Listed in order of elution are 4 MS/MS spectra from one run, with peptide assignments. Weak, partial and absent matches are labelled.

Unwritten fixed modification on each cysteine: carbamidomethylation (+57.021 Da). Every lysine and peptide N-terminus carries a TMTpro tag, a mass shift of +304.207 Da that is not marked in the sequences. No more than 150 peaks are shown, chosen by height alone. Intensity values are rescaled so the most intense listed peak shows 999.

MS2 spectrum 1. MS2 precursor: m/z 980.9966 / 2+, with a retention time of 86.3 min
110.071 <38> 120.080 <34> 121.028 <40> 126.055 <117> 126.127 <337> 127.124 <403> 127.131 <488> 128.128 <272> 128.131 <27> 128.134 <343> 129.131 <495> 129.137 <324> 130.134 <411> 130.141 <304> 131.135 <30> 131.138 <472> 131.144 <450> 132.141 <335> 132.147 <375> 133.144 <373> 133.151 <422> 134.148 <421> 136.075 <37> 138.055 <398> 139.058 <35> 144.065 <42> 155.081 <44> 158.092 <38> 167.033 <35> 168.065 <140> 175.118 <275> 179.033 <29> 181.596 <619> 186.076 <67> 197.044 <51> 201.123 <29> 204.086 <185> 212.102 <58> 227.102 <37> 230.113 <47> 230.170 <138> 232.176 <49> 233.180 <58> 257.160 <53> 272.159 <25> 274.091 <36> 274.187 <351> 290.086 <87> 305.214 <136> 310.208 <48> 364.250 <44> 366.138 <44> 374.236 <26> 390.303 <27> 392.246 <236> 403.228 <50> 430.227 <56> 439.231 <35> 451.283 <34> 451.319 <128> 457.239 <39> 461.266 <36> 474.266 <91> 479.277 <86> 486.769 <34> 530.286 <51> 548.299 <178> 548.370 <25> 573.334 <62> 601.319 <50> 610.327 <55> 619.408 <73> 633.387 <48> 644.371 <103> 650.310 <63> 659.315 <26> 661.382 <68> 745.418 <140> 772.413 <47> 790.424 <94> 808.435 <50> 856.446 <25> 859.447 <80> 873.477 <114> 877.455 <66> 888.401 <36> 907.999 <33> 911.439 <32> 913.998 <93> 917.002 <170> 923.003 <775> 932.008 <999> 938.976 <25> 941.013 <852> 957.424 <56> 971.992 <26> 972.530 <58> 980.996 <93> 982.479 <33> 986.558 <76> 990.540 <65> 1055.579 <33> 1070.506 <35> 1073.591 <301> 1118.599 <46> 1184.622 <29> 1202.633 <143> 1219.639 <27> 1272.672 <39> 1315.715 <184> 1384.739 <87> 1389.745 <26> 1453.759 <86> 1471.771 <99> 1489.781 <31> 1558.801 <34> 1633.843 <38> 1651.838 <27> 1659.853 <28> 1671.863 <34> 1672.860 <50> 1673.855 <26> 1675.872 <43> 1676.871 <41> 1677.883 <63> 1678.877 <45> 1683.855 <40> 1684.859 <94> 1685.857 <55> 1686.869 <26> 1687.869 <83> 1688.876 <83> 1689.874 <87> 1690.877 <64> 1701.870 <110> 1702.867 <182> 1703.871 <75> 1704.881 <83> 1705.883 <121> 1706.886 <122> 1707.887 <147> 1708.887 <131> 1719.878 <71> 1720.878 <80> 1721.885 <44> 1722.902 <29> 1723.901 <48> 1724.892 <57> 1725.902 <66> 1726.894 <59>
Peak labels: 175.118 = y1 +R, 274.187 = y2 +V, 403.228 = y3 +E, 474.266 = y4 +A, 573.334 = y5 +V, 644.371 = y6 +A, 745.418 = y7 +T, 873.477 = y8 +Q, 986.558 = y9 +L, 1073.591 = y10 +S, 1202.633 = y11 +E, 1315.715 = y12 +L, 392.246 = b1 +S, 479.277 = b2 +S, 888.401 = b5 +S[+79.9663]LE, 158.092 = y1-NH3, 257.160 = y2-NH3, 457.239 = y4-NH3, 856.446 = y8-NH3, 1055.579 = y10-H2O, 1184.622 = y11-H2O, 1384.739 = y13-H3PO4, 1471.771 = y14-H3PO4, 461.266 = b2-H2O, 548.299 = b3-H3PO4, 661.382 = b4-H3PO4, 790.424 = b5-H3PO4, 877.455 = b6-H3PO4, 957.424 = b6-H2O, 990.540 = b7-H3PO4, 1070.506 = b7-H2O, 1118.599 = b8-H3PO4, 1219.639 = b9-H3PO4, 1389.745 = b11-H3PO4, 364.250 = a1, 451.283 = a2, 932.008 = parent-H3PO4++, 971.992 = parent-H2O++, 980.996 = parent++, 272.159 = internal TAV, 430.227 = internal SLQT, 305.214 = whole tag, 126.127 = tag reporter, 127.124 = tag reporter, 127.131 = tag reporter, 128.128 = tag reporter, 128.131 = tag reporter, 128.134 = tag reporter, 129.131 = tag reporter, 129.137 = tag reporter, 130.134 = tag reporter, 130.141 = tag reporter, 131.135 = tag reporter, 131.138 = tag reporter, 131.144 = tag reporter, 132.141 = tag reporter, 132.147 = tag reporter, 133.144 = tag reporter, 133.151 = tag reporter, 134.148 = tag reporter
Potential peptides:
* SSS[+79.9663]LESLQTAVAEVR (secure, 99%)
Mods: phosphorylation on S3 | Calculated mass: 1959.9839 Da | Error: -2.7 ppm

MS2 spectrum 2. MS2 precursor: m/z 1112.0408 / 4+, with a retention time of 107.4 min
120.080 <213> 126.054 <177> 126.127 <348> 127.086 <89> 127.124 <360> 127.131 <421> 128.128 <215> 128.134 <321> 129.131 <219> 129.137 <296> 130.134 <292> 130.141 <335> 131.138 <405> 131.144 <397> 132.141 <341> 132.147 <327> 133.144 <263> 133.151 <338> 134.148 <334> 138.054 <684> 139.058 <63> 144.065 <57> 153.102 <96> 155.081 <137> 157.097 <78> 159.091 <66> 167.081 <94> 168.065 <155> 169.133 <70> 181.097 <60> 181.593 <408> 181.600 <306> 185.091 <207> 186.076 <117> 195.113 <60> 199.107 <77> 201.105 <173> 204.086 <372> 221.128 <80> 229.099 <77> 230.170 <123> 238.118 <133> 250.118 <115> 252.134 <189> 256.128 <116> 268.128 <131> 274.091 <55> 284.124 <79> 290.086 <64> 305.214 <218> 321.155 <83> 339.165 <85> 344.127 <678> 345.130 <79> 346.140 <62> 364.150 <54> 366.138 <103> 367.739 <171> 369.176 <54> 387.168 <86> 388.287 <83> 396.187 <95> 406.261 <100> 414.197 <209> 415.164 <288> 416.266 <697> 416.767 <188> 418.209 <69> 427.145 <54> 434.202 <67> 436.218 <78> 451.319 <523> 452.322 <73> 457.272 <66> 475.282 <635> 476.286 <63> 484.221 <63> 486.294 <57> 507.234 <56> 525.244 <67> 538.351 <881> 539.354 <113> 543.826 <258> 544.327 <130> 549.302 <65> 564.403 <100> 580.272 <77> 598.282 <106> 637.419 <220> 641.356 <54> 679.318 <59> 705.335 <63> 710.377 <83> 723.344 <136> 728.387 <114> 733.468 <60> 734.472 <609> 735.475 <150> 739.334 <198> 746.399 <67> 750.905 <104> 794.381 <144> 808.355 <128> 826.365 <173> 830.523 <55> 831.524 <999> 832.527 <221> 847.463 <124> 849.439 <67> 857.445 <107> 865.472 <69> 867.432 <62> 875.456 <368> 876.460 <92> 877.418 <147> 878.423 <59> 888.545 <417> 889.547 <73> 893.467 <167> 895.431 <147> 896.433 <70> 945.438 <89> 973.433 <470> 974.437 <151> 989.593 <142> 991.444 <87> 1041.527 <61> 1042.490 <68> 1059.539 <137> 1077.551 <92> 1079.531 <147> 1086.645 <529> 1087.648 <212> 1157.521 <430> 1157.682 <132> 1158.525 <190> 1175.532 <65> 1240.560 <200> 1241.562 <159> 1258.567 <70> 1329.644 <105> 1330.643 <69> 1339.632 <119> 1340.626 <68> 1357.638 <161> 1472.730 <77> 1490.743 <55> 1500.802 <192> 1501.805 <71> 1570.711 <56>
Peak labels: 451.319 = y1 +K, 538.351 = y2 +S, 637.419 = y3 +V, 734.472 = y4 +P, 367.739 = y4++, 831.524 = y5 +P, 416.266 = y5++, 888.545 = y6 +G, 989.593 = y7 +T, 1086.645 = y8 +P, 543.826 = y8++, 1157.682 = y9 +A, 1500.802 = y12 +PMD, 750.905 = y12++, 406.261 = b1 +T, 991.444 = b6, 1175.532 = b8 +PS, 486.294 = y7-H2O++, 1059.539 = y18-NH3++, 475.282 = b2-H3PO4, 739.334 = b4-H2O, 746.399 = b5-H3PO4, 826.365 = b5-H2O, 893.467 = b6-H3PO4, 973.433 = b6-H2O, 1077.551 = b8-H3PO4, 1157.521 = b8-H2O, 1490.743 = b12-H3PO4, 1570.711 = b12-H2O, 127.086 = internal PG-CO, 155.081 = internal PG, 157.097 = internal PS-CO, 167.081 = internal PS-H2O, 181.097 = internal PT-H2O, 185.091 = internal PS, 195.113 = internal PP, 199.107 = internal PT, 201.105 = internal PM-CO, 229.099 = internal PM, 238.118 = internal PTG-H2O, 252.134 = internal PPG, 256.128 = internal PTG, 284.124 = internal DAP, 339.165 = internal PGPS, 344.127 = internal PMD, 346.140 = internal TFD-H2O, 364.150 = internal TFD, 369.176 = internal PSPS, 414.197 = internal PSTQ, 415.164 = internal PMDA, 436.218 = internal PPGPS, 525.244 = internal PGPSW, 549.302 = internal PTGPPV, 598.282 = internal PSPSTQ, 120.080 = immonium F, 159.091 = immonium W, 305.214 = whole tag, 126.127 = tag reporter, 127.124 = tag reporter, 127.131 = tag reporter, 128.128 = tag reporter, 128.134 = tag reporter, 129.131 = tag reporter, 129.137 = tag reporter, 130.134 = tag reporter, 130.141 = tag reporter, 131.138 = tag reporter, 131.144 = tag reporter, 132.141 = tag reporter, 132.147 = tag reporter, 133.144 = tag reporter, 133.151 = tag reporter, 134.148 = tag reporter, 345.130 = internal PMD isotope, 416.767 = y5++ isotope, 452.322 = y1 isotope, 476.286 = b2-H3PO4 isotope, 539.354 = y2 isotope, 544.327 = y8++ isotope, 735.475 = y4 isotope, 832.527 = y5 isotope, 889.547 = y6 isotope, 974.437 = b6-H2O isotope, 1087.648 = y8 isotope, 1158.525 = b8-H2O isotope, 1501.805 = y12 isotope
Potential peptides:
* TS[+79.9663]PSSFPSPSTQPPGPSWTATFDTVPMDAPTGPPVSK (probable, 90%)
Mods: phosphorylation on S2 | Calculated mass: 4444.1471 Da | Error: -2.9 ppm

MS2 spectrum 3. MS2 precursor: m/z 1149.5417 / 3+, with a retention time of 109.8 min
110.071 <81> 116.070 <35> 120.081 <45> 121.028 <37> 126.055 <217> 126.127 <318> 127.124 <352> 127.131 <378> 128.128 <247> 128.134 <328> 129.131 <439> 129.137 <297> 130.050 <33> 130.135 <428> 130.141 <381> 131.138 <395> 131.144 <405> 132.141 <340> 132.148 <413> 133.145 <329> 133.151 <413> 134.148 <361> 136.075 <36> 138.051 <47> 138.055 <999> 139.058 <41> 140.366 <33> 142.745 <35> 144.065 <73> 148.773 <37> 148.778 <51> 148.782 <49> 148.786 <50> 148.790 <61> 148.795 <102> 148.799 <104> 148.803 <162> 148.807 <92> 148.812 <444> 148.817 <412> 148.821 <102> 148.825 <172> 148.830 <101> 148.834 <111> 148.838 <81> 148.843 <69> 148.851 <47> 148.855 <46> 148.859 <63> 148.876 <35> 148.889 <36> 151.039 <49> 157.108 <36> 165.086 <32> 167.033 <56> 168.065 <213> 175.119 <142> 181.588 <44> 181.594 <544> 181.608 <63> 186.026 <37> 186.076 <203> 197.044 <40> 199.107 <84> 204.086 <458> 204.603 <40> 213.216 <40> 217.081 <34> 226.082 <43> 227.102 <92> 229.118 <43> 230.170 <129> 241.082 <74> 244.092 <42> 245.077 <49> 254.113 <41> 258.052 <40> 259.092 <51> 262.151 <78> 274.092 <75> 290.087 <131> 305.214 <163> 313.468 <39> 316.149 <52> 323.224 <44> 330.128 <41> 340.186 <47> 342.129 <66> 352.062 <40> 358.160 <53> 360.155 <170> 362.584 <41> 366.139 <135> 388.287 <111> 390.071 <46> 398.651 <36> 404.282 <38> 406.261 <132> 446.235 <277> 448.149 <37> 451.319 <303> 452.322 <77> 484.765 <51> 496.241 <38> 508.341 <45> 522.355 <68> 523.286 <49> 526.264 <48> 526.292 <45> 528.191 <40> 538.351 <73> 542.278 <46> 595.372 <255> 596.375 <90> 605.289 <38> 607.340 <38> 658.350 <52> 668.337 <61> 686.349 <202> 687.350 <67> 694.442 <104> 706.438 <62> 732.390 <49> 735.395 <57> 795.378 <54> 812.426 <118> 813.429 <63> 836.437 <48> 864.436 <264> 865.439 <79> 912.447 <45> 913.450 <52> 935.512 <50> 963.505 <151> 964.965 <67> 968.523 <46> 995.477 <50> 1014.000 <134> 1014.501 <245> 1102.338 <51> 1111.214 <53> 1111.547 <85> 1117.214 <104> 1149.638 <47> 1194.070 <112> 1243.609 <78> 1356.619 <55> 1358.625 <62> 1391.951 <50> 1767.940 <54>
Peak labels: 175.119 = y1 +R, 262.151 = y2 +S, 446.235 = y4 +PS, 1356.619 = y23++, 406.261 = b1 +T, 607.340 = b3 +SN, 735.395 = b4 +Q, 864.436 = b5 +E, 963.505 = b6 +V, 157.108 = y1-H2O, 812.426 = y8-H3PO4, 968.523 = y9-H3PO4, 484.765 = y9-H3PO4++, 542.278 = y10-H3PO4++, 1014.000 = y18-H3PO4++, 836.437 = a5, 935.512 = a6, 120.081 = immonium F, 305.214 = whole tag, 126.127 = tag reporter, 127.124 = tag reporter, 127.131 = tag reporter, 128.128 = tag reporter, 128.134 = tag reporter, 129.131 = tag reporter, 129.137 = tag reporter, 130.135 = tag reporter, 130.141 = tag reporter, 131.138 = tag reporter, 131.144 = tag reporter, 132.141 = tag reporter, 132.148 = tag reporter, 133.145 = tag reporter, 133.151 = tag reporter, 134.148 = tag reporter, 813.429 = y8-H3PO4 isotope, 865.439 = b5 isotope, 1014.501 = y18-H3PO4++ isotope
Potential peptides:
* TSNQEVPFDVPELWFGDDRPSLS[+79.9663]PSSR (favoured, 75%)
* TSNQEVPFDVPELWFGDDRPS[+79.9663]LSPSSR (outside chance, 15%)
The fragments leave the site open.

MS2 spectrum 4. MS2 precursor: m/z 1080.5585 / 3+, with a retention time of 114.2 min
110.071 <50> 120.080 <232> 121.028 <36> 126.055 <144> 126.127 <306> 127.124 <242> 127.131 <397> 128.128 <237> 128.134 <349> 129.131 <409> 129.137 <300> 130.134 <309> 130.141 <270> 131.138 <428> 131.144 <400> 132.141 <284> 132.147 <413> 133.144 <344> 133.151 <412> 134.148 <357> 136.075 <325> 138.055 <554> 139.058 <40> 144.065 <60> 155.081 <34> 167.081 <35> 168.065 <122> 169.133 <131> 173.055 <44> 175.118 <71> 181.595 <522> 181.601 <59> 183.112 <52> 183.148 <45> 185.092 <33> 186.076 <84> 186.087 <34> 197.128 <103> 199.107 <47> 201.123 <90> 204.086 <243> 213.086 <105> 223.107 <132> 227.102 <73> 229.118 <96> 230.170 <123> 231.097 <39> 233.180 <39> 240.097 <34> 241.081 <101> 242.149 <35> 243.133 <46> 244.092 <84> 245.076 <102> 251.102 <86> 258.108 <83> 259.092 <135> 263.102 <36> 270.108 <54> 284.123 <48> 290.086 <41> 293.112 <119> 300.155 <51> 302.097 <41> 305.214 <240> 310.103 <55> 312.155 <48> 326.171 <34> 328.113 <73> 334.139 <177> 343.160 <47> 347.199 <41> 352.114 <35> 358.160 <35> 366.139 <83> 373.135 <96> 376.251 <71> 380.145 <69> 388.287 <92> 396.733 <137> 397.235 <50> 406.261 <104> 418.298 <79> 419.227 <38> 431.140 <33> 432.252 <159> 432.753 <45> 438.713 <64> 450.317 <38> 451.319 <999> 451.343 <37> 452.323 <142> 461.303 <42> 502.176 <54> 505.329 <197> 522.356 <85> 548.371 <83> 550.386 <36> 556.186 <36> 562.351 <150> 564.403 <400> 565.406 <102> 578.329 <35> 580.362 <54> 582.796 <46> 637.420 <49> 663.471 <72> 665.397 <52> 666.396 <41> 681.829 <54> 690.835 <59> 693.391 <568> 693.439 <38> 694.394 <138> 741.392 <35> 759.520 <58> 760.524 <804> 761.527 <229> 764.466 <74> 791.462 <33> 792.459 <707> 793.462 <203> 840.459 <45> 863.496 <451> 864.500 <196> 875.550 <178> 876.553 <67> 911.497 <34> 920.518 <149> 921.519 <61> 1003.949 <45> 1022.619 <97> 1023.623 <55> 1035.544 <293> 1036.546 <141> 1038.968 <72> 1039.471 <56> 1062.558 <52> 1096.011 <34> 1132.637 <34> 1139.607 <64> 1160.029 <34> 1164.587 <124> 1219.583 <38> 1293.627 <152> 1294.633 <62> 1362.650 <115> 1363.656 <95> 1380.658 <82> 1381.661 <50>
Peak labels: 451.319 = y1 +K, 564.403 = y2 +I, 663.471 = y3 +V, 760.524 = y4 +P, 875.550 = y5 +D, 1022.619 = y6 +F, 406.261 = b1 +T, 505.329 = b2 +V, 562.351 = b3 +G, 693.391 = b4 +M, 792.459 = b5 +V, 863.496 = b6 +A, 920.518 = b7 +G, 1035.544 = b8 +D, 1164.587 = b9 +E, 1293.627 = b10 +E, 1380.658 = b11 +S, 840.459 = y12-NH3++, 1362.650 = b11-H2O, 665.397 = a4, 764.466 = a5, 169.133 = internal PV-CO, 173.055 = internal GD, 185.092 = internal DP-CO, 197.128 = internal PV, 201.123 = internal EV-CO, 213.086 = internal DP, 223.107 = internal SY-CO, 229.118 = internal EV, 231.097 = internal EE-CO, 241.081 = internal EE-H2O, 244.092 = internal AGD, 245.076 = internal DE, 251.102 = internal SY, 259.092 = internal EE, 263.102 = internal FD, 293.112 = internal YE, 300.155 = internal ADL, 302.097 = internal GDE, 312.155 = internal DPV, 334.139 = internal FAD, 343.160 = internal VAGD, 373.135 = internal AGDE, 380.145 = internal ESY, 431.140 = internal GDEE, 120.080 = immonium F, 136.075 = immonium Y, 305.214 = whole tag, 126.127 = tag reporter, 127.124 = tag reporter, 127.131 = tag reporter, 128.128 = tag reporter, 128.134 = tag reporter, 129.131 = tag reporter, 129.137 = tag reporter, 130.134 = tag reporter, 130.141 = tag reporter, 131.138 = tag reporter, 131.144 = tag reporter, 132.141 = tag reporter, 132.147 = tag reporter, 133.144 = tag reporter, 133.151 = tag reporter, 134.148 = tag reporter, 452.323 = y1 isotope, 565.406 = y2 isotope, 666.396 = a4 isotope, 694.394 = b4 isotope, 761.527 = y4 isotope, 793.462 = b5 isotope, 864.500 = b6 isotope, 876.553 = y5 isotope, 921.519 = b7 isotope, 1023.623 = y6 isotope, 1036.546 = b8 isotope, 1294.633 = b10 isotope, 1363.656 = b11-H2O isotope, 1381.661 = b11 isotope
Potential peptides:
* TVGMVAGDEESYEVFADLFDPVIK (secure, 99%)
Mods: only the fixed ones | Calculated mass: 3238.6605 Da | Error: -2.1 ppm

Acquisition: organism=Mus musculus. Enzymatic digestion was performed using trypsin. The spectra were recorded with HCD fragmentation.